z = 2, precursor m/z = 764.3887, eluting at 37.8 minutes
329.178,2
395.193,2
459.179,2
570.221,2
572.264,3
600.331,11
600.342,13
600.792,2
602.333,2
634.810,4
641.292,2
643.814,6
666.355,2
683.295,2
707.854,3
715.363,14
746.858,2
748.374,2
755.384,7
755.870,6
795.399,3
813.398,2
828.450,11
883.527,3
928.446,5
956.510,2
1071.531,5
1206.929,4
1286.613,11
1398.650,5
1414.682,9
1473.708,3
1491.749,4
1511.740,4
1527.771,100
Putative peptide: IQSQDQIDPK[+27.9949]AEK - 80%; alternatively none of these - 20%
Peak identities:
* 1527.771 = precursor
* 715.363 = y6
* 1286.613 = y11
* 600.331 = y5
* 828.450 = y7
* 1414.682 = y12
* 755.384 = precursor-H2O^2
* 643.814 = y11^2
* 755.870 = precursor-NH3^2
* 1071.531 = y9
* 928.446 = b8
* 634.810 = y11-H2O^2
* 707.854 = y12^2
* 572.264 = b5
* 795.399 = b7-H2O
* 956.510 = y8
* 329.178 = b3
* 683.295 = b6-NH3
* 813.398 = b7

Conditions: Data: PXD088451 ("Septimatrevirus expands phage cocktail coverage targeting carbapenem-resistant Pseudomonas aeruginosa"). Proteolysis was carried out with trypsin. Acquisition instrument: timsTOF HT.